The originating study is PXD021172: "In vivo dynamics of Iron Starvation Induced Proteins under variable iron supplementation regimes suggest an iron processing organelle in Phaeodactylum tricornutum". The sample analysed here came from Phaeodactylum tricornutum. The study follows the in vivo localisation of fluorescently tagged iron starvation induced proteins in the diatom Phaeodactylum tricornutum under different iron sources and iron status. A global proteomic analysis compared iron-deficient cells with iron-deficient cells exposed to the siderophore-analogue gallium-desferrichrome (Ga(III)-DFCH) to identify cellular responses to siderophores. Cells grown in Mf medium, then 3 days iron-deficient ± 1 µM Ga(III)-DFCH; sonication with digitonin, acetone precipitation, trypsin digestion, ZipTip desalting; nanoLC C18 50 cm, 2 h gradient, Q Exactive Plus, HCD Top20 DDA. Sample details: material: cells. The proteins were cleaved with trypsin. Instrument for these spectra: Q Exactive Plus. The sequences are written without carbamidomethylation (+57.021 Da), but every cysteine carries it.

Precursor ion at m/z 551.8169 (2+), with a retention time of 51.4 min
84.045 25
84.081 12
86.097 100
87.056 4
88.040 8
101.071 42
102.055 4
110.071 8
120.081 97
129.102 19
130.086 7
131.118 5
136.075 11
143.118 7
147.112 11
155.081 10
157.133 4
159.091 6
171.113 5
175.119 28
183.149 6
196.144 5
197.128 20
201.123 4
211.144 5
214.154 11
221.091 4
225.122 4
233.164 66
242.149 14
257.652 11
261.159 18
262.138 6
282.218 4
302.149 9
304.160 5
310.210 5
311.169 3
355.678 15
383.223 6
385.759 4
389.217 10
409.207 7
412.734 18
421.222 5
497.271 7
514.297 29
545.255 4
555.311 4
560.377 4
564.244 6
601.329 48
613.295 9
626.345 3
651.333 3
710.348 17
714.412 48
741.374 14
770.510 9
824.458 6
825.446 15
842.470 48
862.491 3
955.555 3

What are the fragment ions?
175.12: y1 +R
304.16: y2 +E
514.30: y4 +PL
257.65: y4++
601.33: y5 +S
714.41: y6 +L
842.47: y7 +Q
955.56: y8 +L
261.16: b2 +FL
389.22: b3 +Q
497.27: y4-NH3
824.46: y7-H2O
825.45: y7-NH3
412.73: y7-H2O++
233.16: a2
183.15: internal-PL-CO
201.12: internal-LS
211.14: internal-PL
214.15: internal-LQ-CO
242.15: internal-LQ
84.05: imm(E-H2O)
86.10: imm(L/I)
101.07: imm(Q)
102.06: imm(E)
120.08: imm(F)

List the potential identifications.
1. FLQLSPLER (confidence 99%)